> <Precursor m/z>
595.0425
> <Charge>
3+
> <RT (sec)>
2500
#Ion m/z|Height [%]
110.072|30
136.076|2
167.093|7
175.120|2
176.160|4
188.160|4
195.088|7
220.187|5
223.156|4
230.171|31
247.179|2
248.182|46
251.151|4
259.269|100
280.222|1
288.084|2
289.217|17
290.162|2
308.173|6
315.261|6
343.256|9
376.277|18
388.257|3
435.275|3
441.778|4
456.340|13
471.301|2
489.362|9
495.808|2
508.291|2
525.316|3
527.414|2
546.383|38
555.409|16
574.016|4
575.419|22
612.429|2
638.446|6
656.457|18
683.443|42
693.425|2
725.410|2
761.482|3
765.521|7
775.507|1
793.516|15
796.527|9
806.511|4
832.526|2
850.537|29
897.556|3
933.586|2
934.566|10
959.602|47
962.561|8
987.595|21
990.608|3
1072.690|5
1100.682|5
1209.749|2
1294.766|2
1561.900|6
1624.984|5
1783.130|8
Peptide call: [TMT6plex]-ILVTHGHLHGIK[TMT6plex] [99%]
Modified residues: a TMT 6/10/11-plex tag on the N-terminus and a TMT 6/10/11-plex tag on K12
Formula: C77[13C]8H141N21[15N]2O18
Monoisotopic mass: 1782.1034 Da
Precursor mass error: +1.3 ppm
Share of listed intensity explained: 60%
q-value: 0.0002
Protein: Probable metallophosphoesterase YsnB (ysnB, P94559)
Protein positions: 74-85
Measured neutral mass: 1782.106 Da
Fragment ions:
959.602,a7
683.443,y4
546.383,y3
230.171,cleaved tag
110.072,immonium H
850.537,b6
987.595,b7
376.277,y1
656.457,b4
555.409,b3
793.516,b5
456.340,b2
343.256,b1
796.527,y5
489.362,y2
765.521,a5
195.088,internal-HG
167.093,internal-HG-CO
315.261,a1
638.446,b4-H2O
308.173,internal-GHL
1072.690,a8
1100.682,b8
251.151,internal-HL
223.156,internal-HL-CO
990.608,y7
388.257,b5-H2O²⁺
495.808,y7²⁺
832.526,b6-H2O
1294.766,b10
527.414,a3
933.586,y6
775.507,b5-H2O

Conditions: Sample organism: Bacillus subtilis PY79. Sample conditions: strain: PY79; material: mature spores; extract: high pH reversed-phase peptide fraction; fraction: 8. The peptides come from proteins digested with trypsin. The data come from Orbitrap Fusion.